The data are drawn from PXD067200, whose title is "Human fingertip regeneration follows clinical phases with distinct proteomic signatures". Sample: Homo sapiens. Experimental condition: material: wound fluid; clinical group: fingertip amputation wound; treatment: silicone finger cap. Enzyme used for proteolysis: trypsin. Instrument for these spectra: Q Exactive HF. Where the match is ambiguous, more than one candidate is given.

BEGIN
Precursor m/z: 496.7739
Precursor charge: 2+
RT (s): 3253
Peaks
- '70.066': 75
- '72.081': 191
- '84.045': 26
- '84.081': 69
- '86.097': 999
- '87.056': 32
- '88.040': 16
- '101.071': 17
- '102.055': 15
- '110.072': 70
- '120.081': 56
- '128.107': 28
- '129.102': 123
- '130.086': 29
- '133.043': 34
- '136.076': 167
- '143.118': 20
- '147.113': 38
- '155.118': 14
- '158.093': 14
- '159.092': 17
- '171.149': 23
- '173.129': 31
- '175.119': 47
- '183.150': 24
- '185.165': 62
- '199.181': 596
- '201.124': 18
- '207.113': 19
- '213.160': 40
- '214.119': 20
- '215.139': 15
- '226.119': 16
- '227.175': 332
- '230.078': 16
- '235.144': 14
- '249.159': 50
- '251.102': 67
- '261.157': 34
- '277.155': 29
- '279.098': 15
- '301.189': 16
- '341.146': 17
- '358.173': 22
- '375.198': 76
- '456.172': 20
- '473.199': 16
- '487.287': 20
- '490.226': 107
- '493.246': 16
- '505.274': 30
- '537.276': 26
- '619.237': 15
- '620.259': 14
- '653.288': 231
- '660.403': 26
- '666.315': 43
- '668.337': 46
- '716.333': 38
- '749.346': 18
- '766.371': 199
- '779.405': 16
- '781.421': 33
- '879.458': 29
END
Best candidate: LLIYDNNK
Chance of being right: 0.99
Mass error: -0.6 ppm
Explained intensity: 72%
Backbone bonds with an ion: 7 of 7
Protein match: Immunoglobulin lambda variable 1-51 (IGLV1-51, P01701)
Residues: 66-73
Species: Homo sapiens
Residues whose order the peaks leave open: none
Annotation: {"immonium K-NH3": 84.081, "immonium L/I": 86.097, "immonium N": 87.056, "immonium D": 88.040, "y1-H2O": 129.102, "y1-NH3": 130.086, "immonium Y": 136.076, "y1": 147.113, "a2": 199.181, "b2": 227.175, "internal DN": 230.078, "internal IY-CO": 249.159, "internal YD-CO": 251.102, "y2": 261.157, "internal IY": 277.155, "internal YD": 279.098, "y3-NH3": 358.173, "y3": 375.198, "y4-NH3": 473.199, "y4": 490.226, "y5": 653.288, "y6-NH3": 749.346, "y6": 766.371, "y7": 879.458}